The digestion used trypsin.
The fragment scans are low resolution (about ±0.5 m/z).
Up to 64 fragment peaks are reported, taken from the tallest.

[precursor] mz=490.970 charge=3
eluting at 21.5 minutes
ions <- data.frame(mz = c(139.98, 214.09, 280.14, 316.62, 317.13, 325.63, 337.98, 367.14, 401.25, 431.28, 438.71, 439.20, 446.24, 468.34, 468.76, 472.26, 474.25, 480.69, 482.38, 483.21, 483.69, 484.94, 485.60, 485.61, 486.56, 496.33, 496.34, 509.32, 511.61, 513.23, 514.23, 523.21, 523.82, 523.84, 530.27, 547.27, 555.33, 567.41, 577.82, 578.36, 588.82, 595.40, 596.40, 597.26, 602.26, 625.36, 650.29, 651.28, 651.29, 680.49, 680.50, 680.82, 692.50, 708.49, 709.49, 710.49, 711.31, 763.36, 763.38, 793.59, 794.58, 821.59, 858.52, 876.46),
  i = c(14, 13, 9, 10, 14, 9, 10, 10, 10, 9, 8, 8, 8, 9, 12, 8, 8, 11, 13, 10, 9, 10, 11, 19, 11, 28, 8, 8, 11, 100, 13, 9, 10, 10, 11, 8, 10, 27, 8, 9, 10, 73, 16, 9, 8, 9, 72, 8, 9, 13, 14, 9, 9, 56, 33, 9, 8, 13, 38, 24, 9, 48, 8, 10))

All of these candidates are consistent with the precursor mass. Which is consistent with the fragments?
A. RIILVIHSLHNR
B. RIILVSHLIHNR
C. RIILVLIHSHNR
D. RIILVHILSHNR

Candidate C. Matched b and y ions: 8 for A, 6 for B, 12 for C and 8 for D.

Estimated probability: 99%
Fragment ions: 513.23 -> y4+; 595.40 -> b5+; 650.29 -> y5+; 708.49 -> b6+; 821.59 -> b7+; 763.38 -> y6+; 709.49 -> b6+ isotope; 496.33 -> b4+; 567.41 -> a5+; 596.40 -> b5+ isotope; 514.23 -> y4+ isotope; 876.46 -> y7+; 523.82 -> b9++; 578.36 -> b5-NH3+; 468.34 -> a4+; 651.28 -> y5+ isotope; 858.52 -> y7-H2O+; 438.71 -> y7++